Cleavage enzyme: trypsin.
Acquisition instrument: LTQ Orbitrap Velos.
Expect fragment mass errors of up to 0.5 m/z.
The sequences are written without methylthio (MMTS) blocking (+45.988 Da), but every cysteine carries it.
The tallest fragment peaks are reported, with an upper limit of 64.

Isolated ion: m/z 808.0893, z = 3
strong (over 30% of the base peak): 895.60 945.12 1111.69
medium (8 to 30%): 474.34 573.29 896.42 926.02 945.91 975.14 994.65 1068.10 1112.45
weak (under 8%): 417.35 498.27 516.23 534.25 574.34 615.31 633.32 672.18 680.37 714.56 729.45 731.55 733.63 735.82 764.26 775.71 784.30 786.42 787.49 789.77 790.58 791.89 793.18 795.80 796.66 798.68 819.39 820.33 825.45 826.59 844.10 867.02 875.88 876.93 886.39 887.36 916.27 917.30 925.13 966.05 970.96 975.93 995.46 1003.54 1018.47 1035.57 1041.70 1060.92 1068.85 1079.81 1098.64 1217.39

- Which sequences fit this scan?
  TVSFVVPVEGKEDSEFVVGLER
Probability correct: 0.99

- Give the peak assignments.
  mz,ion
474.34,y4
534.25,b5
573.29,y5
574.34,y5 iso1
633.32,b6
819.39,y7
895.60,y16(2+)
945.12,y17(2+)
975.14,b18(2+)
994.65,y18(2+) or b19-H2O(2+)
1035.57,y9
1068.10,y19(2+)
1111.69,y20(2+)

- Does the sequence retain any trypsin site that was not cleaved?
  1 found, after K11.

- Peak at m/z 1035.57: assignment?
  m/z 1035.57 represents y9, namely the last 9 residues (SEFVVGLER), charge 1+.